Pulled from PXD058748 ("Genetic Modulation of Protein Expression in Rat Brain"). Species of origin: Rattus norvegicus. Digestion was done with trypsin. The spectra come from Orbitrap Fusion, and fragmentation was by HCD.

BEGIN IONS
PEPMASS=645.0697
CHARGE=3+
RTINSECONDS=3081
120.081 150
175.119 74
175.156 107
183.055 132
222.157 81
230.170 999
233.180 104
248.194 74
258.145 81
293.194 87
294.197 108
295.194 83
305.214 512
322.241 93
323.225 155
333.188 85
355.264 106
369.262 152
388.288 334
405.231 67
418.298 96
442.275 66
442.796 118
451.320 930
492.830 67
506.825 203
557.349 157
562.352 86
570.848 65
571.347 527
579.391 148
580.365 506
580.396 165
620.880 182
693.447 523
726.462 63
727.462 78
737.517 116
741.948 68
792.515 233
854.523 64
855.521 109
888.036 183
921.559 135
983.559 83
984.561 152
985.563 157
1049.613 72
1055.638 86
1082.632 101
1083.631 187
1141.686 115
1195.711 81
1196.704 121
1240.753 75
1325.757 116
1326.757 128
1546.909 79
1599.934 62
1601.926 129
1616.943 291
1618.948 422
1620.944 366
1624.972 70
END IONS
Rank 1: (+304.21)-K(+304.21)FQEVLEK(+304.21) (confident, 99%)
Mass error: +0.4 ppm | Share of listed intensity explained: 41% | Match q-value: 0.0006 | Protein match: T-complex 11 like 1 (Tcp11l1, A0A8I5ZPS2) | Location: 249-256
Fragment matches:
* 120.081 = imm. F
* 305.214 = cleaved tag
* 369.262 = b1++
* 442.796 = b2++
* 451.320 = y1
* 506.825 = b3++
* 562.352 = y2-H2O
* 571.347 = b4++
* 580.365 = y2
* 620.880 = b5++
* 693.447 = y3
* 737.517 = b1
* 741.948 = b7++
* 792.515 = y4
* 921.559 = y5
* 1049.613 = y6
* 1141.686 = b4
* 1240.753 = b5